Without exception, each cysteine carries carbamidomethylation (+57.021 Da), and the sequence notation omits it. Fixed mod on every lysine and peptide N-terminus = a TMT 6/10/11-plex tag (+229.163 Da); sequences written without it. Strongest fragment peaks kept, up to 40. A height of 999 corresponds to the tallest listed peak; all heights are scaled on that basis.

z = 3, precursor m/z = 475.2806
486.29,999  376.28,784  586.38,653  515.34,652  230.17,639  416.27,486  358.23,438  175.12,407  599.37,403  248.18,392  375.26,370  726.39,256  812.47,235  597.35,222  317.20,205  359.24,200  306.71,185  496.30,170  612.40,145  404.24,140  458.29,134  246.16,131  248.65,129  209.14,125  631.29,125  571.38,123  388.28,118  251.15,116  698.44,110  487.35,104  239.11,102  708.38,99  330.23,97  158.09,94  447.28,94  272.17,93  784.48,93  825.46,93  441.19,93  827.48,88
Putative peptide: QQLVETHLAR
Confidence: 0.99
Modifications: only the fixed ones
Elemental formula: C59[13C]4H107N18[15N]O18
Theoretical neutral mass: 1422.8146 Da
Backbone bonds with an ion: 9 of 9
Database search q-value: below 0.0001
Observed mass: 1422.820 Da
Order taken from the database: none
Assignments:
y1-NH3	158.09
y1	175.12
intact tag	230.17
internal-TH	239.11
y2	246.16
y4^2	248.65
internal-HL	251.15
a1	330.23
b1	358.23
y3	359.24
a2	458.29
b2	486.29
y4	496.30
a3	571.38
y5	597.35
b3	599.37
b4	698.44
y6-H2O	708.38
y6	726.39
y7	825.46
b5	827.48

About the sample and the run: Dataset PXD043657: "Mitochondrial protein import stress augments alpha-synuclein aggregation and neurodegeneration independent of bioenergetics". The analysed material came from Mus musculus. Recorded for this sample: material: spinal cord, Triton X-100 insoluble fraction; extract: 0.5% Triton X-100 insoluble fraction. Proteolysis: trypsin. For these measurements the instrument was Orbitrap Fusion Lumos.